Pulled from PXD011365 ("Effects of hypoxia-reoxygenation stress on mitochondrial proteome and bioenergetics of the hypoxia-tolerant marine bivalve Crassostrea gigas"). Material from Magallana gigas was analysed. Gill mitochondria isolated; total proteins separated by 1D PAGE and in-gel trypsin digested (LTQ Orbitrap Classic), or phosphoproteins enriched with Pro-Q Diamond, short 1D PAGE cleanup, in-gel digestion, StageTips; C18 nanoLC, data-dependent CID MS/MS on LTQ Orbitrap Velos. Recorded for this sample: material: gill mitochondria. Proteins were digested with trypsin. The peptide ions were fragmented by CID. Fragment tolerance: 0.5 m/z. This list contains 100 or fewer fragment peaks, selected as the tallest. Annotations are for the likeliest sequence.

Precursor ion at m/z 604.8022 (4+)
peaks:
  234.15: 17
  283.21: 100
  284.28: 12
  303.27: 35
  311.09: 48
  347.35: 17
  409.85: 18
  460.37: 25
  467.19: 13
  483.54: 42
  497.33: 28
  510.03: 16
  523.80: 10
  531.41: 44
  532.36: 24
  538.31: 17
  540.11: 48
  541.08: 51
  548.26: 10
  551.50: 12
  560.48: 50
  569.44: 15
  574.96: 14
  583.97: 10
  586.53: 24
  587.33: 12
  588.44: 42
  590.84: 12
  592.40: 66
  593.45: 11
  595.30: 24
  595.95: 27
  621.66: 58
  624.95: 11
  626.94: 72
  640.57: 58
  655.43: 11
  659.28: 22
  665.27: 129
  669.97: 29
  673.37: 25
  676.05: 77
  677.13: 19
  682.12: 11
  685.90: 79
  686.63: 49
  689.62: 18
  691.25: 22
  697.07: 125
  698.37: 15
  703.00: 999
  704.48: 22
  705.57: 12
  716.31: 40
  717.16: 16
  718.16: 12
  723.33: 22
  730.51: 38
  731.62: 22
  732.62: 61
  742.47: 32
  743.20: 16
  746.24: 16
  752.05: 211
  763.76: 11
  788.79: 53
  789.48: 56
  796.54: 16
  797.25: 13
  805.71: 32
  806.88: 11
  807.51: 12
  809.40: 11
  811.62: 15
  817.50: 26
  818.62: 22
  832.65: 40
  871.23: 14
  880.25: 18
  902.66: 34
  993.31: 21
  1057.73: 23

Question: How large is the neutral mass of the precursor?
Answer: By the relation M = (m/z − 1.00728) × 4, M is 2415.180 Da.

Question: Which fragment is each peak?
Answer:
283.21,a2
303.27,y2
311.09,b2
588.44,b9²⁺
665.27,y16³⁺
669.97,b10²⁺
685.90,y11²⁺
697.07,y17-H2O³⁺ or y17-NH3³⁺
703.00,y17³⁺
752.05,y18³⁺

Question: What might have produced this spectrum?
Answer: YFLDHQELEYLFSEALDKR
Reliability: secure

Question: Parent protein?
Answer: Small ribosomal subunit protein mS31 (A0A8W8JDX6), residues 1273 to 1291.